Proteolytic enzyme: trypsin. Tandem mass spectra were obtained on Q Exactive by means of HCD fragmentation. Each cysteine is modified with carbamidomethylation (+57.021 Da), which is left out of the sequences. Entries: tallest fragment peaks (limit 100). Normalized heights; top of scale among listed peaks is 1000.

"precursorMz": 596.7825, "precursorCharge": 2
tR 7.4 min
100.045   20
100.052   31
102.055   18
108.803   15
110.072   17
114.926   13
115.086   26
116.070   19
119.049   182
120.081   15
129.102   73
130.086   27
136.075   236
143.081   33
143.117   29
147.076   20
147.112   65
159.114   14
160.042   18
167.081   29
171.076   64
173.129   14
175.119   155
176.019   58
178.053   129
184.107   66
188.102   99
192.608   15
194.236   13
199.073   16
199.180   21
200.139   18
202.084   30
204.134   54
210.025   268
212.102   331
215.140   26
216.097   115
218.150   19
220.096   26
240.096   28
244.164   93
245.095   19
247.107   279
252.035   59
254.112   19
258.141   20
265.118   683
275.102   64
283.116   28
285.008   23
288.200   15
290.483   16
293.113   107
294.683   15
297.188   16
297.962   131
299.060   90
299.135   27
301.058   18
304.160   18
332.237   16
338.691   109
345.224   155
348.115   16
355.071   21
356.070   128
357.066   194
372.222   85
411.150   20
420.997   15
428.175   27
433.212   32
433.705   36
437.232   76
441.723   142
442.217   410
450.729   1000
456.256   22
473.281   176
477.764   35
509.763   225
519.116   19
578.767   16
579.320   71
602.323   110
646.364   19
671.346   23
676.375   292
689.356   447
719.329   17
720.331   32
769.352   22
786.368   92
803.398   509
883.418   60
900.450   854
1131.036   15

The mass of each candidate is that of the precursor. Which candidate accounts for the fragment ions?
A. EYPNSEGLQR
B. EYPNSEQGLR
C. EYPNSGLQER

B, EYPNSEQGLR. Compare the matched b and y ions: 8 for A, 10 for B and 8 for C.

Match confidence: very strong, 99%
Fragment annotation:
m/z 102.055: a(1)
m/z 136.075: immonium Y
m/z 175.119: y(1)
m/z 184.107: int. PN-CO
m/z 212.102: int. PN
m/z 265.118: a(2)
m/z 275.102: b(2)-H2O
m/z 288.200: y(2)
m/z 293.113: b(2)
m/z 299.135: int. PNS
m/z 345.224: y(3)
m/z 428.175: int. PNSE
m/z 441.723: y(8)-H2O^2
m/z 442.217: y(8)-NH3^2
m/z 450.729: y(8)^2
m/z 456.256: y(4)-NH3
m/z 473.281: y(4)
m/z 602.323: y(5)
m/z 671.346: y(6)-H2O
m/z 689.356: y(6)
m/z 786.368: y(7)-NH3
m/z 803.398: y(7)
m/z 883.418: y(8)-NH3
m/z 900.450: y(8)